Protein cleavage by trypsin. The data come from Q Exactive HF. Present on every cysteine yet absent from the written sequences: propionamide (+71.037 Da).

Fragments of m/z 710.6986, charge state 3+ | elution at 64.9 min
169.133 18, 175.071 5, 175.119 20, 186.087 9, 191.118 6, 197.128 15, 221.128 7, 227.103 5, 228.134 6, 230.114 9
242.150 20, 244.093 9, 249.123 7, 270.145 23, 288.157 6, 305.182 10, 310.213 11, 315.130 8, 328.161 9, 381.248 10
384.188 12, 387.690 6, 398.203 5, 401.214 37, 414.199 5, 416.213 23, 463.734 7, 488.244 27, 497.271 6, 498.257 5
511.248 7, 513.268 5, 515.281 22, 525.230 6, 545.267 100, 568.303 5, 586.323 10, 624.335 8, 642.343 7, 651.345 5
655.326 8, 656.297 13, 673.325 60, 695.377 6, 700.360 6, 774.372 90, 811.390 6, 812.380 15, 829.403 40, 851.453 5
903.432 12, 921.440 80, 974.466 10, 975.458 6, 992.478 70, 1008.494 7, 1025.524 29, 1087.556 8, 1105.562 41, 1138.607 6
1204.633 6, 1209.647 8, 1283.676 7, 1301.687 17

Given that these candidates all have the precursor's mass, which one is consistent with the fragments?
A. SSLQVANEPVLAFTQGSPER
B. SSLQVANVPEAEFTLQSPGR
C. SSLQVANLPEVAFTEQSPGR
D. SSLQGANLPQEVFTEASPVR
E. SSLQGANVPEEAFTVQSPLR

A = SSLQVANEPVLAFTQGSPER. Count the b and y ions that match: 23 for A, 9 for B, 14 for C, 4 for D and 4 for E.

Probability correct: 99%
What each peak is:
* 169.133 = int(PV-28)
* 175.071 = b2
* 175.119 = y1
* 186.087 = int(AN)
* 197.128 = int(PV)
* 221.128 = int(FT-28)
* 227.103 = int(EP)
* 228.134 = int(QV)
* 230.114 = int(TQ)
* 242.150 = int(LQ)
* 244.093 = int(NE)
* 249.123 = int(FT)
* 270.145 = b3-18
* 288.157 = b3
* 310.213 = int(PVL)
* 315.130 = int(ANE)
* 328.161 = y6-18^2
* 381.248 = int(PVLA)
* 384.188 = y3-17
* 387.690 = y7^2
* 398.203 = b4-18
* 401.214 = y3
* 414.199 = int(VANE)
* 416.213 = b4
* 488.244 = y4
* 497.271 = b5-18
* 498.257 = b5-17
* 515.281 = b5
* 545.267 = y5
* 568.303 = b6-18
* 586.323 = b6
* 642.343 = y12-18^2
* 651.345 = y12^2
* 656.297 = y6-17
* 673.325 = y6
* 700.360 = b7
* 774.372 = y7
* 811.390 = b8-18
* 812.380 = b8-17
* 829.403 = b8
* 903.432 = y8-18
* 921.440 = y8
* 974.466 = y9-18
* 975.458 = y9-17
* 992.478 = y9
* 1008.494 = b10-17
* 1025.524 = b10
* 1087.556 = y10-18
* 1105.562 = y10
* 1138.607 = b11
* 1204.633 = y11
* 1209.647 = b12
* 1283.676 = y12-18
* 1301.687 = y12